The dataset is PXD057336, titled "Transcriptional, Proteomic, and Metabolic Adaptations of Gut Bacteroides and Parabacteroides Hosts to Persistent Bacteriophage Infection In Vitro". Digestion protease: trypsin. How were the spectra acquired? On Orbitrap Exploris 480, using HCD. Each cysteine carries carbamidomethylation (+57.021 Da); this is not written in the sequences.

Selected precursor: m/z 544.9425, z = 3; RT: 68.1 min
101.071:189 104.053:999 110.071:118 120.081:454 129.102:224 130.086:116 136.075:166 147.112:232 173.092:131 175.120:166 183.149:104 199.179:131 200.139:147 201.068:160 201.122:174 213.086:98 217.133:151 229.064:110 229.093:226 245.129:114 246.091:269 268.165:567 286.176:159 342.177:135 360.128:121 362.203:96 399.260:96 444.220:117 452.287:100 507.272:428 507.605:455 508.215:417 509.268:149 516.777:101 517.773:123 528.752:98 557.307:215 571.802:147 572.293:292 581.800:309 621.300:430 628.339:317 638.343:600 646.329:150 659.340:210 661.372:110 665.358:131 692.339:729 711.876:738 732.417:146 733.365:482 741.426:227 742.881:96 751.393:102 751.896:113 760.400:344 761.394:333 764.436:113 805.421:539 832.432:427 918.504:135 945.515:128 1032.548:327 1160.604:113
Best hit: MNNLQSIVSHFNTK [0.99]
Mods: none | Formula: C70H113N21O22S | Bonds covered: 11 of 13 | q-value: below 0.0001 | Order not fixed by the main ion series: N3-L4, N12-T13
Peak labels:
147.11	y1
362.20	y3
509.27	y4
646.33	y5
733.37	y6
832.43	y7
945.52	y8
1032.55	y9
516.78	y9 2+
1160.60	y10
751.39	y13 2+
246.09	b2
129.10	y1-H2O
130.09	y1-NH3
173.09	y3-NH3 2+
571.80	y10-H2O 2+
572.29	y10-NH3 2+
628.34	y11-H2O 2+
742.88	y13-NH3 2+
229.06	b2-NH3
342.18	int. NNL
101.07	Q immonium
104.05	M immonium
110.07	H immonium
120.08	F immonium
751.90	y13 2+ isotope
Probably co-isolated: ATILALGEM[+15.9949]R, 2+, precursor 545.80. Ions: y1 175.12, b3 286.18, b4 399.26, y4 508.22, y5 621.30, y6 692.34, y7 805.42, y8 918.50